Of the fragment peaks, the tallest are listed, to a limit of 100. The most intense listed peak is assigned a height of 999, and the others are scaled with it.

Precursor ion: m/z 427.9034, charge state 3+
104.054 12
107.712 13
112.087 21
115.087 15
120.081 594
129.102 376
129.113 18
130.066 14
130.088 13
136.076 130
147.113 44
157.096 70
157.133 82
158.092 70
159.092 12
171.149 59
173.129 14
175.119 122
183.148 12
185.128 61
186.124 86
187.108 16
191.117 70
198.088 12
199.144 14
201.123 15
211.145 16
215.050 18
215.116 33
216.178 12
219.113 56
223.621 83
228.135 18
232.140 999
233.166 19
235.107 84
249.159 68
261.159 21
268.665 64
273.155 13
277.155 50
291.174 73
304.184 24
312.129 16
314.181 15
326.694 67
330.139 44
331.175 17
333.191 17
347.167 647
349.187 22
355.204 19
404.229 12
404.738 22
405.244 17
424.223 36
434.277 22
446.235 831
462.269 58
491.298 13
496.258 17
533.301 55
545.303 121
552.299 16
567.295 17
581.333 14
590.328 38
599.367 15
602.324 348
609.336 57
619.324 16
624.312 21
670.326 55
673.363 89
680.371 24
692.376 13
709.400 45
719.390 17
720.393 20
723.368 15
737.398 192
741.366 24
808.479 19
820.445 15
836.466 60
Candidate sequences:
  GKYLFAGVVDGR (very high)
Modifications: none
Chemical formula: C59H92N16O16
Theoretical neutral mass: 1280.6877 Da
Precursor error: +0.5 ppm
Backbone bonds with an ion: 10 of 11
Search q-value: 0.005
Measured neutral mass: 1280.688 Da
Specificity: one end was not made by the enzyme
Assignments: 175.119: y1; 232.140: y2; 347.167: y3; 446.235: y4; 223.621: y4^2; 545.303: y5; 273.155: y5^2; 602.324: y6; 673.363: y7; 186.124: b2; 349.187: b3; 462.269: b4; 609.336: b5; 680.371: b6; 737.398: b7; 836.466: b8; 158.092: y1-NH3; 215.116: y2-NH3; 330.139: y3-NH3; 331.175: b3-H2O; 719.390: b7-H2O; 434.277: a4; 709.400: a7; 129.102: internal GV-CO; 157.096: internal GV; 171.149: internal VV-CO; 191.117: internal FA-CO; 199.144: internal VV; 219.113: internal FA; 228.135: internal AGV; 233.166: internal LF-CO; 249.159: internal YL-CO; 261.159: internal LF; 277.155: internal YL; 424.223: internal YLF; 112.087: Imm-R-NH3; 120.081: Imm-F; 129.113: Imm-R; 136.076: Imm-Y

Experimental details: The proteins had been digested by trypsin. MS instrument: Q Exactive HF.